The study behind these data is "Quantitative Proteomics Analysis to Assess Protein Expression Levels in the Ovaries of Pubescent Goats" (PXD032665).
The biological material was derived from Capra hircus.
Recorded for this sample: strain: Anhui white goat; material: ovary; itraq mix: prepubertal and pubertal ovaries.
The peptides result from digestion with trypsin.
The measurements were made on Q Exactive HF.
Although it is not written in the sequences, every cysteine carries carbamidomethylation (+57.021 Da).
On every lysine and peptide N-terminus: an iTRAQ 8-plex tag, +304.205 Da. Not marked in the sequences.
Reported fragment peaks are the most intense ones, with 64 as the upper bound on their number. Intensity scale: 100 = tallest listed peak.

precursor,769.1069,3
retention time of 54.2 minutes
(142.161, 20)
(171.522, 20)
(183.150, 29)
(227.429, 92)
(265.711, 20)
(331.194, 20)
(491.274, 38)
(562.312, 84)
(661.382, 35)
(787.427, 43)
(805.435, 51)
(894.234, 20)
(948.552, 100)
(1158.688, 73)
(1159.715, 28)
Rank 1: GEAVGSITQPLPSSYLIIR, probability 90%
Modified residues: only the fixed ones
Calculated mass: 2304.2996 Da
Precursor mass error: -0.3 ppm
Taxon: Capra hircus
Measured neutral mass: 2304.299 Da
Assignments: b2 = 491.274, b3 = 562.312, b4 = 661.382, b6-18 = 787.427, b6 = 805.435, y8 = 948.552, y10 = 1158.688